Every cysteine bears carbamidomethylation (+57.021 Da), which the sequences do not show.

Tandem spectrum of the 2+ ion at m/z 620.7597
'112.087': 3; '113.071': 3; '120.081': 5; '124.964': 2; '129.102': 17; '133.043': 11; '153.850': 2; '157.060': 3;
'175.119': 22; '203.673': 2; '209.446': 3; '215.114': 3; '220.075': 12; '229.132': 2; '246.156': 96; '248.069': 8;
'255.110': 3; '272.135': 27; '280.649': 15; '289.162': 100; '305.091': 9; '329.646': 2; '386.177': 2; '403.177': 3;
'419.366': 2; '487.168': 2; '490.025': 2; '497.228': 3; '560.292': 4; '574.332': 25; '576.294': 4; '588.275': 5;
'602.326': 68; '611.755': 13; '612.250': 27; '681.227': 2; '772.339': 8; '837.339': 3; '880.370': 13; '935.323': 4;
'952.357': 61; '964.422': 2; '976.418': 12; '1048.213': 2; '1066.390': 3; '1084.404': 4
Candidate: CSGFNDRDNR, 0.99
Modified residues: only the fixed ones | Formula: C47H73N19O19S | Theoretical neutral mass: 1239.5051 Da | Precursor mass error: -0.2 ppm | Matched intensity: 55% | Backbone bonds with an ion: 6 of 9
Ion assignments: 289.162 is y2+; 952.357 is b8+; 272.135 is y2-NH3+; 612.250 is precursor-NH3++; 175.119 is y1+; 611.755 is precursor-H2O++; 220.075 is a2+; 976.418 is y8-NH3+; 133.043 is a1+; 305.091 is b3+; 772.339 is y6-NH3+; 248.069 is b2+; 120.081 is imm(F); 935.323 is b8-NH3+; 560.292 is y4+; 112.087 is imm(R-NH3); 497.228 is y8++; 837.339 is b7+; 1066.390 is b9+; 386.177 is y3-H2O+; 329.646 is y5-NH3++; 681.227 is b6+

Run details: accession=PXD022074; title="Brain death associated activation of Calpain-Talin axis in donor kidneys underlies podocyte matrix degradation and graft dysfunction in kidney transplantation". The analysed material came from Homo sapiens. Sample conditions: run type: fraction series; material: kidney cortex biopsy, pooled; fraction: gel slice 08. Digest: trypsin. The spectra were recorded on Q Exactive HF.